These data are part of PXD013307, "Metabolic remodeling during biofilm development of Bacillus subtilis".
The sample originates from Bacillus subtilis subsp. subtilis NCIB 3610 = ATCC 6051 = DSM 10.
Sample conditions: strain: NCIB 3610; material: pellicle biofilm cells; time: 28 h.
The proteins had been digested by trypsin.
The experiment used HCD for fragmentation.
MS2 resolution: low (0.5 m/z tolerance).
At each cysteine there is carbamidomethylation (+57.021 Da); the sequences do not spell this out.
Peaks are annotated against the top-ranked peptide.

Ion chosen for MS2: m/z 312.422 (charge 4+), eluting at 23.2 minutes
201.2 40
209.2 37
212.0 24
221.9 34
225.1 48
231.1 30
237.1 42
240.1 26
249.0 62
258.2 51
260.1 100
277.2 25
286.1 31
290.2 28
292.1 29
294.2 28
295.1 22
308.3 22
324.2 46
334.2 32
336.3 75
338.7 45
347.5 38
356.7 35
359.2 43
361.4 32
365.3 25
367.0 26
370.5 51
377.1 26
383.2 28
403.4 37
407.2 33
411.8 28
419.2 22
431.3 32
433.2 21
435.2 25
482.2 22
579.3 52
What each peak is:
- y2 or b2, 260.1
- y3, 359.2
- y6^2, 356.7
- b3, 407.2
- y5^2, 292.1
- prec-H2O^4, 308.3
Candidates, best first:
1) MKFEQSHVLK	0.95
PTMs: none | Formula: C56H91N15O15S | Theoretical neutral mass: 1245.6540 Da | Explained intensity: 18% | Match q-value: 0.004 | Measured neutral mass: 1245.659 Da